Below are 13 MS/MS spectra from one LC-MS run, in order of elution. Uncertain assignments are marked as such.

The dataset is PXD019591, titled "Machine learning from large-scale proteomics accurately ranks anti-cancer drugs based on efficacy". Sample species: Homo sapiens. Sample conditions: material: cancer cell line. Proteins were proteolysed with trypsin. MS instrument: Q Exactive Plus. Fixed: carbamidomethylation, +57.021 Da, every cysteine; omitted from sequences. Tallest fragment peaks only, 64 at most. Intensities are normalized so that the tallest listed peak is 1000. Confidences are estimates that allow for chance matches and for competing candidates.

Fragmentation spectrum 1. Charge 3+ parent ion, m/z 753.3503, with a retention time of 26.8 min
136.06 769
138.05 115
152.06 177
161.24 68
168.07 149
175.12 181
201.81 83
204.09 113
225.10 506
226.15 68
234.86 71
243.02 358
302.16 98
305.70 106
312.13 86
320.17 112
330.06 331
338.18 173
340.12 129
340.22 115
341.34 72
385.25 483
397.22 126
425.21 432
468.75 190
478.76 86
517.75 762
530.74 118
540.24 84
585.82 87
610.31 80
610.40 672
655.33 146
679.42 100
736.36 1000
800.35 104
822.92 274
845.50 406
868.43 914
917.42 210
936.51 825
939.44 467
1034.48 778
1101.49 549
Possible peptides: {"LSHSPGTSNQSQPCS(ph)PKPIR": 0.90}
Assignments: 175.12 = y1; 225.10 = int SH; 226.15 = int PK; 305.70 = y5^2+; 312.13 = int SHS; 320.17 = b3-18; 338.18 = b3; 340.22 = y6-98^2+; 385.25 = y3; 397.22 = a4; 425.21 = b4; 468.75 = y8-98^2+; 517.75 = y8^2+; 610.40 = y5; 679.42 = y6-98; 868.43 = y16-98^2+; 917.42 = y16^2+; 936.51 = y8-98; 1034.48 = y8

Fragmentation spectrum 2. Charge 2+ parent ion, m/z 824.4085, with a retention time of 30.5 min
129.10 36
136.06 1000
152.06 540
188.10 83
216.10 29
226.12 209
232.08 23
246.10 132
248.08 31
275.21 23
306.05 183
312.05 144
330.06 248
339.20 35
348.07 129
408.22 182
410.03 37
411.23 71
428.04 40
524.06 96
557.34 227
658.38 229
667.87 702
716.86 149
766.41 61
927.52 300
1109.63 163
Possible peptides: {"NTPQLS(ph)PATTPANKK": 0.90}
Assignments: 129.10 = y1-18; 188.10 = a2; 216.10 = b2; 275.21 = y2; 339.20 = int PQL; 411.23 = int PANK; 557.34 = y5; 658.38 = y6; 667.87 = y13-98^2+; 716.86 = y13^2+; 927.52 = y9; 1109.63 = y11-98

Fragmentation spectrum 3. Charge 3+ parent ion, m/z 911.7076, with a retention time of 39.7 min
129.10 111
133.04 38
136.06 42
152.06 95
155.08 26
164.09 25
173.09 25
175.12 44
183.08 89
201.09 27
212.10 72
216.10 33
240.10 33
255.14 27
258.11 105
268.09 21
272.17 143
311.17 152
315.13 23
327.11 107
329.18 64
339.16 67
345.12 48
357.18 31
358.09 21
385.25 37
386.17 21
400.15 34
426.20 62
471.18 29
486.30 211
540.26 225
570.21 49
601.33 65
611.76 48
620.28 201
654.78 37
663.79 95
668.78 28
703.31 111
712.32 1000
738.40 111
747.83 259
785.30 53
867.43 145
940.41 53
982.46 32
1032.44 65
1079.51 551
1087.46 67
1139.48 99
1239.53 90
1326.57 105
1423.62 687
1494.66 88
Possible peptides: {"EAGVSQS(ph)DAENAAPSCPDEHDTLPR": 0.90, "EAGVS(ph)QSDAENAAPSCPDEHDTLPR": 0.10}
Assignments, assuming the first: 133.04 = imm C(cam); 173.09 = a2; 175.12 = y1; 183.08 = b2-18; 201.09 = b2; 216.10 = int SQ; 240.10 = b3-18; 255.14 = y2-17; 258.11 = b3; 272.17 = y2; 315.13 = int AEN; 327.11 = int PSC-18; 329.18 = a4; 339.16 = b4-18; 345.12 = int PSC; 357.18 = b4; 385.25 = y3; 386.17 = int AENA; 426.20 = b5-18; 486.30 = y4; 540.26 = y9^2+; 601.33 = y5; 611.76 = y10-17^2+; 620.28 = y10^2+; 654.78 = y11-18^2+; 663.79 = y11^2+; 703.31 = y12-18^2+; 712.32 = y12^2+; 738.40 = y6; 747.83 = y13^2+; 867.43 = y7; 940.41 = y17^2+; 982.46 = y8; 1032.44 = y19-98^2+; 1079.51 = y9; 1239.53 = y10; 1326.57 = y11; 1423.62 = y12; 1494.66 = y13

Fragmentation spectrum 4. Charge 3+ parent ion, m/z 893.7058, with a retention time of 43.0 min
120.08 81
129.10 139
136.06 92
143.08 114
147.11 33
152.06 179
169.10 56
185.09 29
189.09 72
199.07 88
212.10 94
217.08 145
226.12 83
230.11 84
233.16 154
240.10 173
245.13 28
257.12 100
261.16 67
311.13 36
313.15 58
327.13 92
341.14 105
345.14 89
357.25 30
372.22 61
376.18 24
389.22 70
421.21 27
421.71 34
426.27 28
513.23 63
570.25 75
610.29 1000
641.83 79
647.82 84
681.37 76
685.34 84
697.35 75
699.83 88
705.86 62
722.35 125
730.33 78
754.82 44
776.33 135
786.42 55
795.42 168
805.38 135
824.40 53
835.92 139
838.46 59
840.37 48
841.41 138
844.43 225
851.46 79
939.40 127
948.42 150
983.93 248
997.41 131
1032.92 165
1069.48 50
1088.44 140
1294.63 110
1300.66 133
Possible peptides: {"AASEQQADTSGGDS(ph)PKDESKPPFSY": 0.65, "AASEQQADTS(ph)GGDSPKDESKPPFSY": 0.20}
Assignments, assuming the first: 120.08 = imm F; 143.08 = b2; 212.10 = b3-18; 230.11 = b3; 327.13 = int SEQ-18; 341.14 = b4-18; 345.14 = int SEQ; 513.23 = y4; 610.29 = y5; 647.82 = y11^2+; 840.37 = y16-98^2+; 948.42 = y18-98^2+; 983.93 = y19-98^2+; 997.41 = y18^2+; 1032.92 = y19^2+; 1069.48 = y9; 1088.44 = y20-17^2+; 1294.63 = y11

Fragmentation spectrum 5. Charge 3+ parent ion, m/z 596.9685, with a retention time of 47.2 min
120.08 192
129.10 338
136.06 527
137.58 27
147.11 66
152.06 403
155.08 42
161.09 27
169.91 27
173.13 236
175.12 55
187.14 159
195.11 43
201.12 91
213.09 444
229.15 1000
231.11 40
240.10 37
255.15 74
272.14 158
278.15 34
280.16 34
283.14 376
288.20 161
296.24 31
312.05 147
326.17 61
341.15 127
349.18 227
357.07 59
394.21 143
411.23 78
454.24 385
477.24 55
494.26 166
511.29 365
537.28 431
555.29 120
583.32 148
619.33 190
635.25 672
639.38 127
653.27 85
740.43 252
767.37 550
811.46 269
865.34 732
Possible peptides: {"RDS(ph)ITPDIATKPGQPL": 0.98}
Assignments: 155.08 = int PG; 213.09 = int PD; 229.15 = y2; 272.14 = b2; 278.15 = b5-98^2+; 283.14 = int PGQ; 326.17 = int PDI; 341.15 = b3-98; 411.23 = int KPGQ; 454.24 = b4-98; 494.26 = y5-17; 511.29 = y5; 555.29 = b5-98; 635.25 = b5-18; 639.38 = y6; 653.27 = b5; 740.43 = y7; 767.37 = b7-98; 811.46 = y8; 865.34 = b7

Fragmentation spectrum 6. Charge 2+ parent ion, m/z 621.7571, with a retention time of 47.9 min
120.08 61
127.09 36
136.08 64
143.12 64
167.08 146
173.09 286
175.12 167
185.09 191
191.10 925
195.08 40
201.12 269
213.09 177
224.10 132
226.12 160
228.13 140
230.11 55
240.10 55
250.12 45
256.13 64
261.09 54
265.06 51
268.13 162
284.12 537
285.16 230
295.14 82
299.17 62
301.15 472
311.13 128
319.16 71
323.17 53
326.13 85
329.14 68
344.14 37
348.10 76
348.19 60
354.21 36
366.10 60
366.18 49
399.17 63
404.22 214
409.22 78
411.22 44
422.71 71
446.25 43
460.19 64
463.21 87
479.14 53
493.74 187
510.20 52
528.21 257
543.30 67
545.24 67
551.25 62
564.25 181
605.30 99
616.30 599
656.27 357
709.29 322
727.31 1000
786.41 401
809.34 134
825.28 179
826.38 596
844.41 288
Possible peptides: {"S(ph)PTMEQAVQTA": 0.98}
Assignments: 167.08 = b2-98; 173.09 = y2-18; 191.10 = y2; 228.13 = int VQ; 230.11 = int QT; 261.09 = int ME; 265.06 = b2; 268.13 = b3-98; 299.17 = int QAV; 301.15 = y3-18; 311.13 = int EQA-18; 319.16 = y3; 329.14 = int EQA; 348.10 = b3-18; 366.10 = b3; 399.17 = b4-98; 460.19 = int MEQA; 479.14 = b4-18; 528.21 = b5-98; 656.27 = b6-98; 727.31 = b7-98; 825.28 = b7; 826.38 = b8-98

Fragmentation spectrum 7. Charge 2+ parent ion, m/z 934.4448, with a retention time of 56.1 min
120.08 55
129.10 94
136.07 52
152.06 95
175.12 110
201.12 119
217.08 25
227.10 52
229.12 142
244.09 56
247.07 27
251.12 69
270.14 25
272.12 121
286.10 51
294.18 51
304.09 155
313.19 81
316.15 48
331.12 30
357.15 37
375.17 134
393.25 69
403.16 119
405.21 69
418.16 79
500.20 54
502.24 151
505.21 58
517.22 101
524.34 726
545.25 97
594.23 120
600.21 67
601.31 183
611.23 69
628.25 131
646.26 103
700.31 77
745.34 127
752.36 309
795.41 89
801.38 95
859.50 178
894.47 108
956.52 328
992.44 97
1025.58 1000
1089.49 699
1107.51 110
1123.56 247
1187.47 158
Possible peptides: {"VESSENVPS(ph)PTHPPVVI": 0.90}
Assignments: 201.12 = a2; 229.12 = b2; 294.18 = int PPV; 316.15 = b3; 331.12 = int SEN; 393.25 = int PPVV; 418.16 = int SSEN; 524.34 = y5; 600.21 = int PS(ph)PTH; 628.25 = b6-18; 646.26 = b6; 745.34 = b7; 859.50 = y8; 1025.58 = y10-98; 1123.56 = y10

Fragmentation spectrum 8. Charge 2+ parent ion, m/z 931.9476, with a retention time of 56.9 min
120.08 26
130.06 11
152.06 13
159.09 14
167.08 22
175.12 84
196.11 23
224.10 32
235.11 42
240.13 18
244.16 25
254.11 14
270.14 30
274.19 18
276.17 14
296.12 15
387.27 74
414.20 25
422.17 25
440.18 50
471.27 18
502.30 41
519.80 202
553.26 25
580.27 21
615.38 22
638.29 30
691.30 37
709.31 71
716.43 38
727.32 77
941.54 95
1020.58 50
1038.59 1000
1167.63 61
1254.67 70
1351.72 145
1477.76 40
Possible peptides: {"SSLGS(ph)PSEPPQTLDLVR": 0.90, "SS(ph)LGSPSEPPQTLDLVR": 0.05}
Assignments, assuming the first: 175.12 = y1; 270.14 = b3-18; 274.19 = y2; 387.27 = y3; 414.20 = b5-98; 471.27 = y8^2+; 502.30 = y4; 519.80 = y9^2+; 615.38 = y5; 716.43 = y6; 727.32 = b8-98; 941.54 = y8; 1020.58 = y9-18; 1038.59 = y9; 1167.63 = y10; 1254.67 = y11; 1351.72 = y12; 1477.76 = y14-98

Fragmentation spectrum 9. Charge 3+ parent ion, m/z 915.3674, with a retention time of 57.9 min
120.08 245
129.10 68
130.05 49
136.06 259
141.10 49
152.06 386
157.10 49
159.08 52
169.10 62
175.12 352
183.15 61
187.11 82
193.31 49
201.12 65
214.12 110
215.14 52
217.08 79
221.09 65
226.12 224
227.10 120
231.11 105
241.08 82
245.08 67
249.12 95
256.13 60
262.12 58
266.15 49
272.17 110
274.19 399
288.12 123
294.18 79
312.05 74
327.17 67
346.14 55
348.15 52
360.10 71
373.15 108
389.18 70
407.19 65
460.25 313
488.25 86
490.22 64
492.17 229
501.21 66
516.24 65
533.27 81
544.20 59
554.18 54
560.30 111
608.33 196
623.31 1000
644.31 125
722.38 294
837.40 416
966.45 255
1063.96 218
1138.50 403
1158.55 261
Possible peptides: {"YGVNVQFES(ph)DEEEGDEDVYGEVR": 0.90}
Assignments: 120.08 = imm F; 129.10 = int GV-28; 157.10 = int GV; 175.12 = y1; 214.12 = int VN; 217.08 = int DE-28; 221.09 = b2; 245.08 = int DE; 274.19 = y2; 360.10 = int DED; 460.25 = y4; 516.24 = b5-17; 533.27 = b5; 623.31 = y5; 722.38 = y6; 837.40 = y7; 966.45 = y8; 1138.50 = y10

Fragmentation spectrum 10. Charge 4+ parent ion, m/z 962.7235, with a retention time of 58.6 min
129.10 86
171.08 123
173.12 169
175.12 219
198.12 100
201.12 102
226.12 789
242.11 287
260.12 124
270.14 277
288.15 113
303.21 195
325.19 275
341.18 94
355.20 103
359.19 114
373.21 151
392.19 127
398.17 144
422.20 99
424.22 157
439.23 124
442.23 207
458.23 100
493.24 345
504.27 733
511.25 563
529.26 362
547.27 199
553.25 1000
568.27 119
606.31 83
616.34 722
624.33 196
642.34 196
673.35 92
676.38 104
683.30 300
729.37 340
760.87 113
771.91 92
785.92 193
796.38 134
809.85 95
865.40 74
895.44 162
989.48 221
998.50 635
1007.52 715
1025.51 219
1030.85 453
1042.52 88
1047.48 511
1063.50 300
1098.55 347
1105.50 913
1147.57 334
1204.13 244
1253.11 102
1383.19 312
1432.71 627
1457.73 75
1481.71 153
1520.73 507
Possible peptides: {"SSISTALPQVNEDLVSLPHQLPEASEPPQS(ph)PSEKR": 0.90}
Assignments: 175.12 = y1; 198.12 = int PQ-28; 201.12 = int SI; 226.12 = int PQ; 242.11 = int STA-18; 260.12 = int STA; 270.14 = b3-18; 288.15 = b3; 303.21 = y2; 325.19 = int PQV; 373.21 = int ISTA; 439.23 = int PQVN; 442.23 = int PSEK; 458.23 = b5-18; 504.27 = y9-98^2+; 529.26 = b6-18; 547.27 = b6; 553.25 = y9^2+; 568.27 = int PQVNE; 616.34 = y5; 642.34 = b7-18; 683.30 = int PQVNED; 760.87 = y14-98^2+; 809.85 = y14^2+; 998.50 = y18-98^2+; 1007.52 = y9-98; 1047.48 = y18^2+; 1063.50 = y28^3+; 1098.55 = y20-98^2+; 1105.50 = y9; 1520.73 = y14-98

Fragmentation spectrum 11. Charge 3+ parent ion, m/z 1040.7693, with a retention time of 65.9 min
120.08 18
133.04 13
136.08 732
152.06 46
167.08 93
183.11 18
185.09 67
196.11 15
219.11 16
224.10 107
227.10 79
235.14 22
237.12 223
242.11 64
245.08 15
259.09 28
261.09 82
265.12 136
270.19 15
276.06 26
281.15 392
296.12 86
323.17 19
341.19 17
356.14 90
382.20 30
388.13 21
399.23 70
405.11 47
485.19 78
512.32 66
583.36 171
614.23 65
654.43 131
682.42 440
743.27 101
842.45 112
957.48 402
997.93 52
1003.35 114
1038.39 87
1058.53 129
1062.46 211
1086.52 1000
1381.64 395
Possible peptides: {"RLELAVCDEPS(ph)EPEEEEEMEVGTTYV": 0.99}
Assignments: 133.04 = imm C(cam); 136.08 = imm Y; 227.10 = int EP; 237.12 = int TY-28; 245.08 = int DE; 259.09 = int EE; 261.09 = int EM; 265.12 = int TY; 270.19 = b2; 276.06 = int CD; 281.15 = y2; 356.14 = int EPE; 382.20 = y3; 388.13 = int EEE; 399.23 = b3; 405.11 = int CDE; 485.19 = int EPEE; 512.32 = b4; 583.36 = b5; 614.23 = int PEEEE; 654.43 = a6; 682.42 = b6; 743.27 = int PEEEEE; 842.45 = b7; 957.48 = b8; 997.93 = b17-98^2+; 1058.53 = a9; 1062.46 = b18-98^2+; 1086.52 = b9; 1381.64 = b12-98

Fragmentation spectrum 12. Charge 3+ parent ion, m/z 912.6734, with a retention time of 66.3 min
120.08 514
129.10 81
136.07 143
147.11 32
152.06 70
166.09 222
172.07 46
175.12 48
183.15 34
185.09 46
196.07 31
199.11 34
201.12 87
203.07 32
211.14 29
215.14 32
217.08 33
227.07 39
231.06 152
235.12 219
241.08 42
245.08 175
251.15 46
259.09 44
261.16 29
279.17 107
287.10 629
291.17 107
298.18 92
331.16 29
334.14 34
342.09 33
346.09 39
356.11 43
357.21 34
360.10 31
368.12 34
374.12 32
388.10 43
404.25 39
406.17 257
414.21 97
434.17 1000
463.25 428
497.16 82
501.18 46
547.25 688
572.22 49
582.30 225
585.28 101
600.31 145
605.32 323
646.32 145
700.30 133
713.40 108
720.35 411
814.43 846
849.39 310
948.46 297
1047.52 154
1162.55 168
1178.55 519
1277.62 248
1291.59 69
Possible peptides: {"SGVSS(ph)DNEDDDDEEDGNYLHPSLF": 0.75, "SGVS(ph)SDNEDDDDEEDGNYLHPSLF": 0.10}
Assignments, assuming the first: 120.08 = imm F; 136.07 = imm Y; 166.09 = y1; 261.16 = y2-18; 279.17 = y2; 287.10 = int DGN; 298.18 = int PSL; 331.16 = b4; 342.09 = int EDD-18; 346.09 = int DDD; 356.11 = int DEE-18; 360.10 = int EDD; 374.12 = int DEE; 414.21 = int YLH; 463.25 = y4; 582.30 = y5-18; 600.31 = y5; 713.40 = y6; 1047.52 = y9; 1162.55 = y10; 1291.59 = y11

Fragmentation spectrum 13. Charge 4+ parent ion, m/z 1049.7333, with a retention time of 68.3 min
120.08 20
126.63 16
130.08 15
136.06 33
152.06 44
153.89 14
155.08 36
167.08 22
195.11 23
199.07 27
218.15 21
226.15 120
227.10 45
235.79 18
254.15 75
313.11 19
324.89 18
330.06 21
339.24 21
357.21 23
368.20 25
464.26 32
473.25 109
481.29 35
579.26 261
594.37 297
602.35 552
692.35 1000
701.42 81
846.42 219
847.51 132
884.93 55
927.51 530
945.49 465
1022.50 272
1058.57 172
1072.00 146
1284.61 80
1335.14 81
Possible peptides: {"RAS(ph)AILPGVLGS(ph)ETLSNEVFQES(ph)EEEKQPEVPSSLAK": 0.35, "RAS(ph)AILPGVLGSETLS(ph)NEVFQES(ph)EEEKQPEVPSSLAK": 0.30, "RAS(ph)AILPGVLGSET(ph)LSNEVFQES(ph)EEEKQPEVPSSLAK": 0.15}
Assignments, assuming the first: 120.08 = imm F; 130.08 = y1-17; 155.08 = int PG; 218.15 = y2; 227.10 = int PE; 254.15 = int PGV; 368.20 = b4-98; 464.26 = y9^2+; 473.25 = b9^2+; 481.29 = b5-98; 579.26 = b5; 594.37 = b6-98; 602.35 = y6; 692.35 = b6; 701.42 = y7; 846.42 = b8; 847.51 = b9-98; 884.93 = y16-98^2+; 927.51 = y9; 945.49 = b9; 1022.50 = y18-98^2+; 1058.57 = b10